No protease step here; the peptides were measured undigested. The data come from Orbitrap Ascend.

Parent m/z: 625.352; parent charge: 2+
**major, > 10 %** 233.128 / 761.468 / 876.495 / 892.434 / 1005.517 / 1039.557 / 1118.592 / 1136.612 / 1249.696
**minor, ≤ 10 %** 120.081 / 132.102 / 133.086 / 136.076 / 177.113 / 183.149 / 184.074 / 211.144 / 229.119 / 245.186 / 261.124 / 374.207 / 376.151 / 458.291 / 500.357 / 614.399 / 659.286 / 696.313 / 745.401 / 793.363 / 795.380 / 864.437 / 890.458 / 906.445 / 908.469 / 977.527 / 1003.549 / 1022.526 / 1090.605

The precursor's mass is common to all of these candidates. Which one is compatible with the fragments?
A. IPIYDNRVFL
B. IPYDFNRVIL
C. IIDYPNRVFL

IPYDFNRVIL, candidate B.

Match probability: 0.99
Interpreted peaks:
* 132.102 = y1
* 245.186 = y2
* 500.357 = y4
* 614.399 = y5
* 761.468 = y6
* 876.495 = y7
* 1039.557 = y8
* 1136.612 = y9
* 211.144 = b2
* 374.207 = b3
* 906.445 = b7
* 1005.517 = b8
* 1118.592 = b9
* 1022.526 = y8-NH3
* 183.149 = a2
* 977.527 = a8
* 1090.605 = a9
* 1249.696 = prec
* 233.128 = internal PY-CO
* 261.124 = internal PY
* 376.151 = internal PYD
* 793.363 = internal PYDFNR
* 120.081 = F immonium
* 136.076 = Y immonium